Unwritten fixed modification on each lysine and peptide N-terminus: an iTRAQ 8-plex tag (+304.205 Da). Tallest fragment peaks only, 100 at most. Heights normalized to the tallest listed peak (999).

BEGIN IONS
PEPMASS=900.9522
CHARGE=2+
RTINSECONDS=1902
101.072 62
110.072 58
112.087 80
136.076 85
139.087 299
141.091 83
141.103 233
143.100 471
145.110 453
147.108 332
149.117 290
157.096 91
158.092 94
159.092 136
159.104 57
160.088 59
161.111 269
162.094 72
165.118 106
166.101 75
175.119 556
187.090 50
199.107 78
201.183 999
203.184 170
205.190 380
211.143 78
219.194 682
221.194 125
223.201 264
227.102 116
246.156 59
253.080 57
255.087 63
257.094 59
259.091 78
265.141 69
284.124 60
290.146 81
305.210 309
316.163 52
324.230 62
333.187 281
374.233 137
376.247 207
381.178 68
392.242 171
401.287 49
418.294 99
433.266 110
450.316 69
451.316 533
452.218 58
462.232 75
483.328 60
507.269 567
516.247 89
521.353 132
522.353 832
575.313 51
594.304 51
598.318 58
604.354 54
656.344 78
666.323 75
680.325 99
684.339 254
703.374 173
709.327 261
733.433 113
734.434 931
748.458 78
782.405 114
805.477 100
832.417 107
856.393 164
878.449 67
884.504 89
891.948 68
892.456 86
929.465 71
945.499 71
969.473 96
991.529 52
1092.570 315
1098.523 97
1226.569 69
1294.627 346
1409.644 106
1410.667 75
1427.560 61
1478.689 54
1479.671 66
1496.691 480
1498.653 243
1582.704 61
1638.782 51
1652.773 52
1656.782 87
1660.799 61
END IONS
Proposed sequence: SDSDFLEQLESAR, probability 0.99
Chemical formula: C69[13C]7H121N20[15N]O29
Precursor error: +3.0 ppm
Bonds covered: 12 of 12
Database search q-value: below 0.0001
Order taken from the database: none
Fragment annotation:
175.119  y1
246.156  y2
333.187  y3
462.232  y4
575.313  y5
703.374  y6
832.417  y7
945.499  y8
1092.570  y9
1294.627  y11
1409.644  y12
392.242  b1
507.269  b2
594.304  b3
709.327  b4
856.393  b5
969.473  b6
1098.523  b7
1226.569  b8
158.092  y1-NH3
316.163  y3-NH3
891.948  precursor-H2O^2
101.072  imm. Q
112.087  imm. R-NH3
305.210  whole tag
892.456  precursor-H2O^2 isotope

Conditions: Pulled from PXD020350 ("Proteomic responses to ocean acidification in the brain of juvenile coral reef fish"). Sample source (organism): Acanthochromis polyacanthus. The study examines how elevated CO2 (short-term, long-term developmental and inter-generational exposure) affects the brain proteome of 5-week-old juvenile spiny damselfish whose parents were either behaviourally sensitive or tolerant to elevated CO2. Pools of three brains per treatment and parental phenotype were labelled with iTRAQ 8-plex, giving two experiments (two family lines) each mixing four CO2 treatments for two parental phenotypes. Sample details: material: whole brain; time: juvenile, 5 weeks old; extract: protein, tryptic peptides, SCX fractionated; mixed channels: control and elevated CO2 (short-term, long-term, inter-generational) for sensitive and tolerant parental phenotypes. Peptides were generated by digestion with trypsin. Instrument: Q Exactive HF.